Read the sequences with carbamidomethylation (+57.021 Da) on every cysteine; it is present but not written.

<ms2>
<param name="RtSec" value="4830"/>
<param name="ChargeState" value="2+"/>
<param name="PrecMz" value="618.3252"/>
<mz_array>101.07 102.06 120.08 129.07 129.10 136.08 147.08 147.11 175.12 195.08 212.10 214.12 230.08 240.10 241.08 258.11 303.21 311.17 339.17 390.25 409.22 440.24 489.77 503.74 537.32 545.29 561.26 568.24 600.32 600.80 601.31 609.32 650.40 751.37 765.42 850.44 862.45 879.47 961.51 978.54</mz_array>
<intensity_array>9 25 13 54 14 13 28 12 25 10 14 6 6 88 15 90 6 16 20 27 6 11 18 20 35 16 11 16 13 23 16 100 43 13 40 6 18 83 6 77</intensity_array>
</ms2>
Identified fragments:
m/z 147.11: y1 +K
m/z 303.21: y2 +R
m/z 390.25: y3 +S
m/z 537.32: y4 +F
m/z 650.40: y5 +L
m/z 765.42: y6 +D
m/z 879.47: y7 +N
m/z 440.24: y7^2
m/z 978.54: y8 +V
m/z 489.77: y8^2
m/z 258.11: b2 +EQ
m/z 129.10: y1-H2O
m/z 961.51: y8-NH3
m/z 545.29: y9-NH3^2
m/z 240.10: b2-H2O
m/z 241.08: b2-NH3
m/z 339.17: b3-H2O
m/z 568.24: b5-H2O
m/z 102.06: a1
m/z 609.32: parent-H2O^2
m/z 214.12: int VN
m/z 230.08: int ND
m/z 101.07: immonium Q
m/z 120.08: immonium F
Call: EQVNDLFSRK
Match confidence: 99%
Modifications: none
Chemical formula: C53H86N16O18
Calculated monoisotopic mass: 1234.6306 Da
Explained intensity: 73%
Bonds covered: 8 of 9
Observed mass: 1234.636 Da
Order taken from the database: E1-Q2

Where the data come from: The sample was sourced from Homo sapiens. Sample conditions: material: cell line; strain: TOV112D. Digestion: trypsin. Spectra were acquired by HCD fragmentation.